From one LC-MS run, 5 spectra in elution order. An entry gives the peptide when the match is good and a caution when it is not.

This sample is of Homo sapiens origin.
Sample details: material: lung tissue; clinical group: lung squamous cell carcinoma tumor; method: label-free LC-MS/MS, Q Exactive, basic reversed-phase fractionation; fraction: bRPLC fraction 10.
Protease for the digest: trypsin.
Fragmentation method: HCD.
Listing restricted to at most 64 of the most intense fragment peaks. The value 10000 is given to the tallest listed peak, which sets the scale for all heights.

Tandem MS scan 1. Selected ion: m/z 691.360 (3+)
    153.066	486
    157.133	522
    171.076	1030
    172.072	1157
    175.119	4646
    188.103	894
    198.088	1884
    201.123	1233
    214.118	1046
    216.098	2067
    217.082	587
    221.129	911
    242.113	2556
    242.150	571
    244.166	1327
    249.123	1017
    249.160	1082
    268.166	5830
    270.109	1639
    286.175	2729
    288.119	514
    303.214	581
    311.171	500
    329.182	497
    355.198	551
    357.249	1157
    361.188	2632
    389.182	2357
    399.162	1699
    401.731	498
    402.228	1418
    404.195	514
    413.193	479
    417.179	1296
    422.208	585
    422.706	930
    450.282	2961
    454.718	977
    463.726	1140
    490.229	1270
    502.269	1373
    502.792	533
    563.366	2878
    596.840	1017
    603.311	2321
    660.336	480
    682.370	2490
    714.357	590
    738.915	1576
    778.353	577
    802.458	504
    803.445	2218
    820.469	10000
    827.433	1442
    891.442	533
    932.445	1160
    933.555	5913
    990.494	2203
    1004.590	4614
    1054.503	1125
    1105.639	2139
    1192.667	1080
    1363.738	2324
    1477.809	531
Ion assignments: 172.072 -> int GN, 175.119 -> y1, 221.129 -> int TF-CO, 242.150 -> int IQ, 249.123 -> int TF, 268.166 -> int TAI-H2O, 286.175 -> int TAI, 303.214 -> y2, 401.731 -> y6-H2O 2+, 402.228 -> y6-NH3 2+, 450.282 -> y3, 502.792 -> y8 2+, 563.366 -> y4, 596.840 -> y10 2+, 682.370 -> y12 2+, 738.915 -> y13 2+, 802.458 -> y6-H2O, 803.445 -> y6-NH3, 820.469 -> y6, 933.555 -> y7, 1004.590 -> y8, 1105.639 -> y9, 1192.667 -> y10, 1363.738 -> y12
Best candidate: [Acetyl]-M[Oxidation]ASTFIGNSTAIQELFKR, probability 90%
Organism: Homo sapiens
Precursor neutral mass: 2071.058 Da

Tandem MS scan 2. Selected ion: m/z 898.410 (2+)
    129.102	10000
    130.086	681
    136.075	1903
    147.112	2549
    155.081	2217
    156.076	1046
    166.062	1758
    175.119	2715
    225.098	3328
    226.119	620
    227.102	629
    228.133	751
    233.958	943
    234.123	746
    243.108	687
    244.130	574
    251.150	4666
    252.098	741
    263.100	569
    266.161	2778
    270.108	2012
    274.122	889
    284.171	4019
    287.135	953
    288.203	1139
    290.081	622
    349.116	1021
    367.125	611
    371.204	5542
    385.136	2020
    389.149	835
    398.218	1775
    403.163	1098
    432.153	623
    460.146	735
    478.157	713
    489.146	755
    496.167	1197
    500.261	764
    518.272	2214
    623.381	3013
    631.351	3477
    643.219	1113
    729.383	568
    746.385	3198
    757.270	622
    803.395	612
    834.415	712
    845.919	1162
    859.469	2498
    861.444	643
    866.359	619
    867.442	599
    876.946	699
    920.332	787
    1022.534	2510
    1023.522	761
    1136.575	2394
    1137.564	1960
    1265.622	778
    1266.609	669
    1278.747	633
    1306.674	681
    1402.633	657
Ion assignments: 129.102 -> y1-H2O, 130.086 -> y1-NH3, 136.075 -> imm. Y, 147.112 -> y1, 266.161 -> y2-H2O, 270.108 -> b2-NH3, 284.171 -> y2, 287.135 -> b2, 371.204 -> y3, 385.136 -> b3-NH3, 489.146 -> int DDEE, 500.261 -> y4-H2O, 518.272 -> y4, 631.351 -> y5, 643.219 -> b5-NH3, 746.385 -> y6, 757.270 -> b6-NH3, 859.469 -> y7, 920.332 -> b7-NH3, 1022.534 -> y8, 1136.575 -> y9, 1265.622 -> y10
Best candidate: [Carbamyl]-KDDEENYLDLFSHK, probability 99%
Organism: Homo sapiens
Precursor neutral mass: 1794.805 Da

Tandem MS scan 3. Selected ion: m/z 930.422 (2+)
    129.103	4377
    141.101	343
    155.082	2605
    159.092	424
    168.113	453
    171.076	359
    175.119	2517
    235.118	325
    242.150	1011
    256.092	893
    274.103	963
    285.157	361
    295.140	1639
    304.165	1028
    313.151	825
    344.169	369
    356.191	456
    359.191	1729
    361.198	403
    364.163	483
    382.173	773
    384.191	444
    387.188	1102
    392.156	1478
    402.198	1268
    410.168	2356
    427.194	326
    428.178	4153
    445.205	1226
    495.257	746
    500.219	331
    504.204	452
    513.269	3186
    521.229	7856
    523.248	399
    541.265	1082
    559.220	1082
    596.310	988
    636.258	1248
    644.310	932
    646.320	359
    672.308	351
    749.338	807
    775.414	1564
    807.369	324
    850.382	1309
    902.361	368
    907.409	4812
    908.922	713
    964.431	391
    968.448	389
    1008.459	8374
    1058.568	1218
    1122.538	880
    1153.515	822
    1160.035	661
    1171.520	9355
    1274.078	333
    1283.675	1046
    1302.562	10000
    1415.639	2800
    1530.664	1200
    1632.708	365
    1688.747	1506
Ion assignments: 159.092 -> imm. W, 175.119 -> y1, 256.092 -> int GTD-H2O, 274.103 -> int GTD, 313.151 -> b3-NH3, 344.169 -> y2-NH3, 361.198 -> y2, 387.188 -> int GTDI, 427.194 -> b4-H2O, 428.178 -> b4-NH3, 445.205 -> b4, 504.204 -> y3-NH3, 521.229 -> y3, 541.265 -> b5-NH3, 636.258 -> y4, 672.308 -> b6-NH3, 749.338 -> y5, 850.382 -> y6, 907.409 -> y7, 1008.459 -> y8, 1153.515 -> y9-H2O, 1171.520 -> y9, 1302.562 -> y10, 1415.639 -> y11, 1530.664 -> y12, 1688.747 -> y14
Best candidate: [Carbamyl]-KGTDIMYTGTLDC[Carbamidomethyl]WR, probability 99%
Organism: Homo sapiens
Precursor neutral mass: 1858.829 Da

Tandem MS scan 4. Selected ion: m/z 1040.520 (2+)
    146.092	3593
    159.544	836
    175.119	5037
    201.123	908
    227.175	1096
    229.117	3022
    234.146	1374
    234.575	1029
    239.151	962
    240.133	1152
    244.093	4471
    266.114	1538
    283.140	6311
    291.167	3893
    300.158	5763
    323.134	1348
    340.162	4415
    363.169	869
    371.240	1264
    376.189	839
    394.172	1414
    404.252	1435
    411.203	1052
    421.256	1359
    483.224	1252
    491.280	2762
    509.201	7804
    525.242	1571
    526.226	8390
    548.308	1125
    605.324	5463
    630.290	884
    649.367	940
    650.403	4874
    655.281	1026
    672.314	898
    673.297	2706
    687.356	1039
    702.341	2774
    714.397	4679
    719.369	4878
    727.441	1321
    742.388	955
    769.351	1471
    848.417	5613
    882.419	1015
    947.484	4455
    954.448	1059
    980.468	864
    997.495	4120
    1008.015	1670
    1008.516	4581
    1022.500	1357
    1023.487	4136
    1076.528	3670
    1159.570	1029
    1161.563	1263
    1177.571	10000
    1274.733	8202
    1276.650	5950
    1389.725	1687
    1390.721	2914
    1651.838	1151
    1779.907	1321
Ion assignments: 201.123 -> int VT, 229.117 -> int EV, 234.146 -> y2, 244.093 -> int EN, 283.140 -> b2-NH3, 291.167 -> y3, 340.162 -> b3-NH3, 376.189 -> int DFL, 404.252 -> y4, 411.203 -> b4-NH3, 491.280 -> y5, 525.242 -> b5-H2O, 526.226 -> b5-NH3, 548.308 -> y6, 605.324 -> y7, 672.314 -> b6-H2O, 673.297 -> b6-NH3, 702.341 -> y8-NH3, 719.369 -> y8, 848.417 -> y9, 947.484 -> y10, 1076.528 -> y11, 1159.570 -> y12-H2O, 1177.571 -> y12, 1276.650 -> y13, 1389.725 -> y14, 1390.721 -> y14 isotope, 1651.838 -> y16, 1779.907 -> y18
Best candidate: [Carbamyl]-QKGADFLVTEVENGGSLGSK at M+1, probability 75% or [Carbamyl]-Q[Deamidated]KGADFLVTEVENGGSLGSK, probability 10%
The 1 Da shift has two readings: isotope or deamidation.
Organism: Homo sapiens
Precursor neutral mass: 2079.025 Da (M+1 peak)

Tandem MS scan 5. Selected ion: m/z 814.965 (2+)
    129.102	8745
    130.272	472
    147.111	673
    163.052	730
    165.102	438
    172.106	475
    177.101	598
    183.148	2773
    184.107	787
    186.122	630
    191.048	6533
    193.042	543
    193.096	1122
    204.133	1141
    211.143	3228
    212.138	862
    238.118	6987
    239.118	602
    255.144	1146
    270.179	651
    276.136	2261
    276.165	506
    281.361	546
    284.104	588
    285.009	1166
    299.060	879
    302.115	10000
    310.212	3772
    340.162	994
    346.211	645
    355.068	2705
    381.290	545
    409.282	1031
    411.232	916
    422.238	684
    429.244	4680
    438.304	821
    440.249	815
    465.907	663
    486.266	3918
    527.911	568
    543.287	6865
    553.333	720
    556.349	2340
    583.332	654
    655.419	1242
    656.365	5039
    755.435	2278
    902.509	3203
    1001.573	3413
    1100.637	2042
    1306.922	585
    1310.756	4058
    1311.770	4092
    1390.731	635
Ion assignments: 129.102 -> y1-H2O, 147.111 -> y1, 163.052 -> a1, 183.148 -> int PL-CO, 186.122 -> y2-H2O, 191.048 -> b1, 204.133 -> y2, 211.143 -> int PL, 255.144 -> b2-CH4SO, 270.179 -> int VLG, 302.115 -> b2-NH3, 310.212 -> int PLV, 346.211 -> int VVF, 409.282 -> int PLVV, 429.244 -> y5, 438.304 -> int KPLV, 486.266 -> y6, 543.287 -> y7, 556.349 -> int PLVVF, 655.419 -> int PLVVFV, 656.365 -> y8, 755.435 -> y9, 902.509 -> y10, 1001.573 -> y11, 1100.637 -> y12
Best candidate: [Carbamyl]-M[Oxidation]KPLVVFVLGGPGAGK, probability 99%
Organism: Homo sapiens
Precursor neutral mass: 1627.915 Da